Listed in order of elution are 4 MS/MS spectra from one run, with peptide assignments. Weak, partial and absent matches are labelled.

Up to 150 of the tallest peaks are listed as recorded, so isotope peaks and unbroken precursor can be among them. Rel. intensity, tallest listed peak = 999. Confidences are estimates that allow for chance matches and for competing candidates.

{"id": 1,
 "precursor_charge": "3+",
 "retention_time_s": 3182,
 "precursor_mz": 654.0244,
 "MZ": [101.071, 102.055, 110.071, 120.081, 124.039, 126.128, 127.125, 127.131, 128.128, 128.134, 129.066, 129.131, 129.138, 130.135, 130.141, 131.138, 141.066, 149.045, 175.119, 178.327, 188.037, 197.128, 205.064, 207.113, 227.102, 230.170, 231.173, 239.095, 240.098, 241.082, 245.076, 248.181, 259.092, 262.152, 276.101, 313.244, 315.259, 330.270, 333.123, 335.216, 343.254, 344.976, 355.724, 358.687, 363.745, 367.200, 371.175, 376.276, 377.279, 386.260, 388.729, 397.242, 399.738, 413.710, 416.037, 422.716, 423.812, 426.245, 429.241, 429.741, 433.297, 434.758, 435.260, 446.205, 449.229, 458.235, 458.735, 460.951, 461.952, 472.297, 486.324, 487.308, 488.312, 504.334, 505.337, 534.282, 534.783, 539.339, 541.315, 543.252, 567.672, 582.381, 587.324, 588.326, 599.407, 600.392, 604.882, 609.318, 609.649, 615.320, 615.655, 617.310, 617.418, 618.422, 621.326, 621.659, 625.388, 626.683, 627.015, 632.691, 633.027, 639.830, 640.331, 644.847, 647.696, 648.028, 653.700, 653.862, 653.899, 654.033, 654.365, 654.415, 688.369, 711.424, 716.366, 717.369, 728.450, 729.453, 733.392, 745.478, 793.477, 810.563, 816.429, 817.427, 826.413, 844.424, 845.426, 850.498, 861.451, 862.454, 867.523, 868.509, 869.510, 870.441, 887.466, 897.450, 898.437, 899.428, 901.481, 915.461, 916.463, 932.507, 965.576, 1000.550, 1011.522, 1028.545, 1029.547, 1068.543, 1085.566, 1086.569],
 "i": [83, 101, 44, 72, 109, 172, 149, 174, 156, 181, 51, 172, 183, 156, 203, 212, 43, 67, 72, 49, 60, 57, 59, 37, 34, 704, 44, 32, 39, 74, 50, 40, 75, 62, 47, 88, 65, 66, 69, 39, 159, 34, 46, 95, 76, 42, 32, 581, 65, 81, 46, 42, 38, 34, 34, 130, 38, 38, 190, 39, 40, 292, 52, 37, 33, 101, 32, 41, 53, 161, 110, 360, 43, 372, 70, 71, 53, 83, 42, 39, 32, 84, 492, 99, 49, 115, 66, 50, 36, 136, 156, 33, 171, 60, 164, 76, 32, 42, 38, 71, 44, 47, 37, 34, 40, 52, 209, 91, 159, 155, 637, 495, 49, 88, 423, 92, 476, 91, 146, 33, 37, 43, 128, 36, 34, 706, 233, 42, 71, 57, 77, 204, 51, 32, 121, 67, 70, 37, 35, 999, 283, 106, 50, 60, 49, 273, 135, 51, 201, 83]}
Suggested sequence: [TMT6plex]-IEDEQALGM[Oxidation]Q[Ammonia-loss]LQK[TMT6plex] (75%)
Peaks accounted for: 376.276 [y1], 504.334 [y2], 617.418 [y3], 728.450 [y4], 932.507 [y6], 343.254 [b1], 472.297 [b2], 587.324 [b3], 716.366 [b4], 844.424 [b5], 915.461 [b6], 1028.545 [b7], 1085.566 [b8], 486.324 [y2-H2O], 487.308 [y2-NH3], 599.407 [y3-H2O], 600.392 [y3-NH3], 711.424 [y4-NH3], 868.509 [y6-CH4SO], 826.413 [b5-H2O], 897.450 [b6-H2O], 898.437 [b6-NH3], 1011.522 [b7-NH3], 1068.543 [b8-NH3], 315.259 [a1], 688.369 [a4], 816.429 [a5], 887.466 [a6], 1000.550 [a7], 632.691 [prec-CH4SO+++], 205.064 [GM[Oxidation] internal], 245.076 [ED internal], 101.071 [Q immonium], 102.055 [E immonium], 230.170 [tag ion], 126.128 [reporter ion], 127.125 [reporter ion], 127.131 [reporter ion], 128.128 [reporter ion], 128.134 [reporter ion], 129.131 [reporter ion], 129.138 [reporter ion], 130.135 [reporter ion], 130.141 [reporter ion], 131.138 [reporter ion], 231.173 [tag ion iso1], 377.279 [y1 iso1], 488.312 [y2-NH3 iso1], 505.337 [y2 iso1], 588.326 [b3 iso1], 618.422 [y3 iso1], 633.027 [prec-CH4SO+++ iso1], 717.369 [b4 iso1], 729.453 [y4 iso1], 817.427 [a5 iso1], 845.426 [b5 iso1], 869.510 [y6-CH4SO iso1], 916.463 [b6 iso1], 1029.547 [b7 iso1], 1086.569 [b8 iso1]

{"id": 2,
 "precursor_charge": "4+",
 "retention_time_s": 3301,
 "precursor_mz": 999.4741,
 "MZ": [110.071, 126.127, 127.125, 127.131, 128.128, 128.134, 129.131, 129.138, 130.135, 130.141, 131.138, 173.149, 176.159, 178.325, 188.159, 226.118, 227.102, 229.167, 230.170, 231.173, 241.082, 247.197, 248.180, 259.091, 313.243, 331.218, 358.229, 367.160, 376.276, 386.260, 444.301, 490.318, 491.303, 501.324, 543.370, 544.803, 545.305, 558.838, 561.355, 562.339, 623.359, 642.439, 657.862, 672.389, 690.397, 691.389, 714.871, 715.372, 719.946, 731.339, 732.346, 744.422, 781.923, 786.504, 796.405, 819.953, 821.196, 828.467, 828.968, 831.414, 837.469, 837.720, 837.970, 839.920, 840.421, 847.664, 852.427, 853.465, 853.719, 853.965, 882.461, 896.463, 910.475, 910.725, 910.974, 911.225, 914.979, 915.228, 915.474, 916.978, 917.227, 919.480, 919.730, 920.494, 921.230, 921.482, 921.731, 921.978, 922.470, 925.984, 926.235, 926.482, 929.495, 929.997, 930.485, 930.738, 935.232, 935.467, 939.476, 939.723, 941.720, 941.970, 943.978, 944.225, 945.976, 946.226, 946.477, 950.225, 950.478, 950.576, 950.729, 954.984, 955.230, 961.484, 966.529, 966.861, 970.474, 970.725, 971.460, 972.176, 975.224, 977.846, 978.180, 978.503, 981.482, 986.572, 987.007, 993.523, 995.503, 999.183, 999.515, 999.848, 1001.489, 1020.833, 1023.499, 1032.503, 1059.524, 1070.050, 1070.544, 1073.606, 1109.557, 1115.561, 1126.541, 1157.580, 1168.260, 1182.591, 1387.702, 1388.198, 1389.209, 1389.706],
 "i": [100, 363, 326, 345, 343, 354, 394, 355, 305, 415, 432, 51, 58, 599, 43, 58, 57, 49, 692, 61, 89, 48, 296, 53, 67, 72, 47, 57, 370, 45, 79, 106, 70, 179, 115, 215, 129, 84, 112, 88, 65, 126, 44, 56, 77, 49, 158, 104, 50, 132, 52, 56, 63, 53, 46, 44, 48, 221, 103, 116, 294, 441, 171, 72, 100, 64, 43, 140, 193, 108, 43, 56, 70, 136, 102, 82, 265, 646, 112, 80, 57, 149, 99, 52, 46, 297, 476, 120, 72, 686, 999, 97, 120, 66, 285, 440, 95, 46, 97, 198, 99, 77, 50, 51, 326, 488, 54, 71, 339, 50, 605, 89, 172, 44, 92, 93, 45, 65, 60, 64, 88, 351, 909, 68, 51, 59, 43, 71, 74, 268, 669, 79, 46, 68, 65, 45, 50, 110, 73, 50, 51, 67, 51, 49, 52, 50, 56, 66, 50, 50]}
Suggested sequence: [TMT6plex]-TLVVGSAESYTS[Phospho]RPS[Phospho]DSDVS[Phospho]LEEDREALRK[TMT6plex] (20%); alternatively [TMT6plex]-TLVVGSAESYT[Phospho]SRPS[Phospho]DSDVS[Phospho]LEEDREALRK[TMT6plex] (15%); alternatively [TMT6plex]-TLVVGSAESYTS[Phospho]RPS[Phospho]DS[Phospho]DVSLEEDREALRK[TMT6plex] (10%); alternatively [TMT6plex]-TLVVGSAESY[Phospho]TSRPS[Phospho]DSDVS[Phospho]LEEDREALRK[TMT6plex] (5%)
Peaks accounted for under the best match: 376.276 [y1], 501.324 [y6++], 558.838 [y7++], 623.359 [y8++], 744.422 [y10++], 331.218 [b1], 444.301 [b2], 543.370 [b3], 642.439 [b4], 986.572 [b8], 1073.606 [b9], 828.467 [y12-H3PO4++], 929.495 [y14-H3PO4++], 987.007 [y15-H3PO4++], 781.923 [b13-H3PO4++], 971.460 [b16-H3PO4++], 230.170 [tag ion], 126.127 [reporter ion], 127.125 [reporter ion], 127.131 [reporter ion], 128.128 [reporter ion], 128.134 [reporter ion], 129.131 [reporter ion], 129.138 [reporter ion], 130.135 [reporter ion], 130.141 [reporter ion], 131.138 [reporter ion], 231.173 [tag ion iso1], 828.968 [y12-H3PO4++ iso1], 929.997 [y14-H3PO4++ iso1]

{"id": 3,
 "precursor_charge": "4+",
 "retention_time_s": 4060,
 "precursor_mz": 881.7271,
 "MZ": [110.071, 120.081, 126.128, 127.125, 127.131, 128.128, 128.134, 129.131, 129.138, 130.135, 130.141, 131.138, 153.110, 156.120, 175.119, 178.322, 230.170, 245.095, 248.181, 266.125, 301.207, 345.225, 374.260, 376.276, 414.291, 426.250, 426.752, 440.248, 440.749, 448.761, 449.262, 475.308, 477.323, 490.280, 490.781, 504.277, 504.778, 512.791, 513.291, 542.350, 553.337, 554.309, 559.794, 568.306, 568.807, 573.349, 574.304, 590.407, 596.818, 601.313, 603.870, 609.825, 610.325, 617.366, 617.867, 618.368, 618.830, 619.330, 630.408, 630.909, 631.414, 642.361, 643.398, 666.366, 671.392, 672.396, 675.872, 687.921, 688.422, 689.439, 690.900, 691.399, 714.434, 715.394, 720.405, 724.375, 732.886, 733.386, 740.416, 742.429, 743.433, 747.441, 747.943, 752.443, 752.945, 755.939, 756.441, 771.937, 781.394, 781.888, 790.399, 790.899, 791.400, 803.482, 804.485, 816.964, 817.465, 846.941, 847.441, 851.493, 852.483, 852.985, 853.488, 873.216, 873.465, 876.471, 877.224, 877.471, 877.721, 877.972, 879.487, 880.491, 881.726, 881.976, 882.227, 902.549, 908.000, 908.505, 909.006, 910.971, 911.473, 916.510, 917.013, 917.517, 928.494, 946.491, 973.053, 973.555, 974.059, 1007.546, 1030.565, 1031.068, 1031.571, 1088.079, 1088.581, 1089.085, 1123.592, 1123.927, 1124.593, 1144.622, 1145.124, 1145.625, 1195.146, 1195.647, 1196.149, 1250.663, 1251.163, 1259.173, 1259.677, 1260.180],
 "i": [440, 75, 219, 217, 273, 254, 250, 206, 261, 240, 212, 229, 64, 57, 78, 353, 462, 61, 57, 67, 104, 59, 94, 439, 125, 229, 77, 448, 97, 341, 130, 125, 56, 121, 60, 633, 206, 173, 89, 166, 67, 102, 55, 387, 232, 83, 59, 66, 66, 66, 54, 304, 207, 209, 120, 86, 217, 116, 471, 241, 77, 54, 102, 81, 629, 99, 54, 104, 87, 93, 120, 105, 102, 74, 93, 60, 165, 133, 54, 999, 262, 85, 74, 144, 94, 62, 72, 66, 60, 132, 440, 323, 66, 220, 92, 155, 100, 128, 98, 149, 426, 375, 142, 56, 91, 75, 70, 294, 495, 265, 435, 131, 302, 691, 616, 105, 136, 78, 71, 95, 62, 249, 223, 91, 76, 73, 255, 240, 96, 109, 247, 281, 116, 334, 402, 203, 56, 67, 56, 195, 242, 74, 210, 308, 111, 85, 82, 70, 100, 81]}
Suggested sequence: not identified

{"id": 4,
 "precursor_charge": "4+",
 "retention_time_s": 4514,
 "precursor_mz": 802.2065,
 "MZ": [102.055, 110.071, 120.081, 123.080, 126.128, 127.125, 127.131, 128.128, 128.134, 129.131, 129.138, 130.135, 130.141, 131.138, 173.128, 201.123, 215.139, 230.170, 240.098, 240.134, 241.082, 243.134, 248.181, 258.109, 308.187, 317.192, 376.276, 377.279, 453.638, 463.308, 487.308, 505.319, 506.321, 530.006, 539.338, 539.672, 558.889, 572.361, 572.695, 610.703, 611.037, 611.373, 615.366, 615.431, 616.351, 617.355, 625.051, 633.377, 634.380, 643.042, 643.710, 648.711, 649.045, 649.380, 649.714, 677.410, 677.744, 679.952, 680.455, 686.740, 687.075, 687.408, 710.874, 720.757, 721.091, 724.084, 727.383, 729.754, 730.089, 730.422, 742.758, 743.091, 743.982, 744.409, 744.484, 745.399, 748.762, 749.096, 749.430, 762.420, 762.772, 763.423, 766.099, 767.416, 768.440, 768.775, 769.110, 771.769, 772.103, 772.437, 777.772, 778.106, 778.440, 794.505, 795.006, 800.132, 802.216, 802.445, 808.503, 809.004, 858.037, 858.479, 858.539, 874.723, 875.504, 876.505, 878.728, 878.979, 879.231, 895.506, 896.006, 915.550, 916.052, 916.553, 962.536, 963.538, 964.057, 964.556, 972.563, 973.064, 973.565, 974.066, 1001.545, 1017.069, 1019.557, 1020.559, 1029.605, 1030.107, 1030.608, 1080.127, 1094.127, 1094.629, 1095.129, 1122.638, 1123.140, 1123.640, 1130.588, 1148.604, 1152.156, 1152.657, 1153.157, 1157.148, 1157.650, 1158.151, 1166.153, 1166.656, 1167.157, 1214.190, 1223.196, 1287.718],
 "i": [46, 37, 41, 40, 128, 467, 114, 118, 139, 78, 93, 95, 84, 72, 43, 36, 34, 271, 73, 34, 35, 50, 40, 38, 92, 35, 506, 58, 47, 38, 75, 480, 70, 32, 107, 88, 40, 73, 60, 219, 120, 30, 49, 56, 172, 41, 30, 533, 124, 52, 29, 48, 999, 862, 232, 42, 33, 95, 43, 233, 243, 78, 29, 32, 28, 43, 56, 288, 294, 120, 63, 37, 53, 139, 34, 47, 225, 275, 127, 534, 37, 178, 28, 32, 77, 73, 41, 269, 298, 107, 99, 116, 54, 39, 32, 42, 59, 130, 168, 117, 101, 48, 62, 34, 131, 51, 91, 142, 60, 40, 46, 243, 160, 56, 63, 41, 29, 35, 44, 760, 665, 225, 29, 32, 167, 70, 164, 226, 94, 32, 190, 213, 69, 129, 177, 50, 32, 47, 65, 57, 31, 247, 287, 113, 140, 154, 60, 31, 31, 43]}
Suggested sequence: [TMT6plex]-AK[TMT6plex]TK[TMT6plex]LEQQ[Deamidated]VDDLEGSLEQEK[TMT6plex] (95%)
Monoisotopic mass: 3204.7901 Da
Precursor error: +2.1 ppm
Stretches of unproven order: A1-K4
Peaks accounted for: 376.276 [y1], 505.319 [y2], 633.377 [y3], 317.192 [y3++], 762.420 [y4], 875.504 [y5], 962.536 [y6], 1019.557 [y7], 1148.604 [y8], 558.889 [b4++], 615.431 [b5++], 679.952 [b6++], 453.638 [b6+++], 743.982 [b7++], 808.503 [b8++], 539.338 [b8+++], 858.037 [b9++], 572.361 [b9+++], 915.550 [b10++], 610.703 [b10+++], 973.064 [b11++], 649.045 [b11+++], 1029.605 [b12++], 686.740 [b12+++], 1094.127 [b13++], 729.754 [b13+++], 1122.638 [b14++], 748.762 [b14+++], 1166.153 [b15++], 777.772 [b15+++], 858.479 [b17+++], 487.308 [y2-H2O], 615.366 [y3-H2O], 616.351 [y3-NH3], 308.187 [y3-H2O++], 744.409 [y4-H2O], 745.399 [y4-NH3], 1001.545 [y7-H2O], 1130.588 [y8-H2O], 964.057 [b11-H2O++], 1157.148 [b15-H2O++], 1214.190 [b16-NH3++], 173.128 [SL-CO internal], 201.123 [SL internal], 215.139 [LE-CO internal], 240.098 [EQ-H2O internal], 243.134 [LE internal], 258.109 [EQ internal], 102.055 [E immonium], 230.170 [tag ion], 126.128 [reporter ion], 127.125 [reporter ion], 127.131 [reporter ion], 128.128 [reporter ion], 128.134 [reporter ion], 129.131 [reporter ion], 129.138 [reporter ion], 130.135 [reporter ion], 130.141 [reporter ion], 131.138 [reporter ion], 377.279 [y1 iso1], 506.321 [y2 iso1], 539.672 [b8+++ iso1], 572.695 [b9+++ iso1], 611.037 [b10+++ iso1], 611.373 [b10+++ iso2], 617.355 [y3-NH3 iso1], 634.380 [y3 iso1], 649.380 [b11+++ iso1], 649.714 [b11+++ iso2], 680.455 [b6++ iso1], 687.075 [b12+++ iso1], 687.408 [b12+++ iso2], 730.089 [b13+++ iso1], 730.422 [b13+++ iso2], 744.484 [b7++ iso1], 749.096 [b14+++ iso1], 749.430 [b14+++ iso2], 763.423 [y4 iso1], 778.106 [b15+++ iso1], 778.440 [b15+++ iso2], 809.004 [b8++ iso1], 858.539 [b9++ iso1], 876.505 [y5 iso1], 916.052 [b10++ iso1], 916.553 [b10++ iso2], 963.538 [y6 iso1], 964.556 [b11-H2O++ iso1], 973.565 [b11++ iso1], 974.066 [b11++ iso2], 1020.559 [y7 iso1], 1030.107 [b12++ iso1], 1030.608 [b12++ iso2], 1094.629 [b13++ iso1], 1095.129 [b13++ iso2], 1123.140 [b14++ iso1], 1123.640 [b14++ iso2], 1157.650 [b15-H2O++ iso1], 1158.151 [b15-H2O++ iso2], 1166.656 [b15++ iso1], 1167.157 [b15++ iso2]

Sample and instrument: Sample species: Mus musculus. Tissue proteins extracted, trypsin digested, TMT 10-plex labeled and pooled; acetyl-lysine immunoaffinity enrichment, then TiO2 phosphopeptide enrichment of flow-through; 2D nanoLC-MS/MS on Dionex UltiMate 3000 with Orbitrap Fusion Lumos, MS2 quantification. The proteins had been digested by trypsin. Instrument: Orbitrap Fusion Lumos.